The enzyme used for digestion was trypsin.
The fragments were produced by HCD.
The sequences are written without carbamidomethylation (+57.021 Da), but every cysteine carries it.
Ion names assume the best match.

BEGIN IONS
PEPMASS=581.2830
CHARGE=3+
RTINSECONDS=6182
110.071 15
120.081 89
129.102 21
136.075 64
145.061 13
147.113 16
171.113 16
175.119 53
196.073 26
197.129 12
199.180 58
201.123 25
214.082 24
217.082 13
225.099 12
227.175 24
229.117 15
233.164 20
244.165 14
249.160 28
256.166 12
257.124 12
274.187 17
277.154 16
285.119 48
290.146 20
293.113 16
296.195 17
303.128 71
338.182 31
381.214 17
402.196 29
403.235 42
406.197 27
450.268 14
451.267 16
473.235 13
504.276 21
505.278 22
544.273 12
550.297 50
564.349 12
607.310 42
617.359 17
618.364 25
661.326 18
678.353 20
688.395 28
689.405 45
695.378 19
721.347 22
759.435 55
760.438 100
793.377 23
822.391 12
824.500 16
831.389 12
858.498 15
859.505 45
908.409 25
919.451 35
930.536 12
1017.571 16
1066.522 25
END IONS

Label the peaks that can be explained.
* 175.12 = y1
* 290.15 = y2
* 403.24 = y3
* 550.30 = y4
* 678.35 = y5
* 793.38 = y6
* 908.41 = y7
* 277.15 = b2
* 406.20 = b3
* 721.35 = b6
* 661.33 = y5-NH3
* 249.16 = a2
* 120.08 = Imm-F
* 136.08 = Imm-Y

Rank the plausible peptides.
IYEVSELDDQFIDR [99%]

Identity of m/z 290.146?
The identity of the m/z 290.146 peak is y2: the last 2 residues (DR), charge 1+.

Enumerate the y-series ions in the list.
y1, y2, y3, y4, y5, y6 and y7.

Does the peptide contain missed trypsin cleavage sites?
None.

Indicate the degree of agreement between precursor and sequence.
The error is +3.7 ppm, given a calculated m/z of 581.2808.